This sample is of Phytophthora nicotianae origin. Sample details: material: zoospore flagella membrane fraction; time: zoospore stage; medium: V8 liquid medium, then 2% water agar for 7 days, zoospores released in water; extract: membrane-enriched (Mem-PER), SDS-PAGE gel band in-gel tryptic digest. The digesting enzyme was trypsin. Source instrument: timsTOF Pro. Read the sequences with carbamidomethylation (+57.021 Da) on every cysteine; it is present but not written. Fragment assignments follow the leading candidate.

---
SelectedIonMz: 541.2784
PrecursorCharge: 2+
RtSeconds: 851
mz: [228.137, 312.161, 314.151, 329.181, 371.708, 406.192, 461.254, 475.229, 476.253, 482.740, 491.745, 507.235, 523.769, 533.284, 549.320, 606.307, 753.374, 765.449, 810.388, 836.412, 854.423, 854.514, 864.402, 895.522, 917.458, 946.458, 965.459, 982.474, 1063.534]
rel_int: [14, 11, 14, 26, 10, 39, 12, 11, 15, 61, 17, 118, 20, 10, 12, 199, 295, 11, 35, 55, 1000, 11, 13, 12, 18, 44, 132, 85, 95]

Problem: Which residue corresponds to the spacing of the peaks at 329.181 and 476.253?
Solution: The residue matching the gap of 147.072 is phenylalanine (F), residue mass 147.068.

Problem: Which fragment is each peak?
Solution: 406.192 = y3+ +ACR, 507.235 = y4+ +T, 606.307 = y5+ +V, 753.374 = y6+ +F, 854.423 = y7+ +T, 982.474 = y8+ +Q, 491.745 = y8++, 228.137 = b2+ +VQ, 329.181 = b3+ +T, 476.253 = b4+ +F, 836.412 = y7-H2O+, 965.459 = y8-NH3+, 482.740 = y8-H2O++, 312.161 = b3-NH3+

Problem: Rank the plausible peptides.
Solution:
1) VQTFVTACR: 99%

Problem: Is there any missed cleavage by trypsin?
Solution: Zero missed sites.

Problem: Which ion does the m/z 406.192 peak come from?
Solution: Ion: y3+. m/z: 406.192. Corresponds to the last 3 residues (ACR), charge 1+.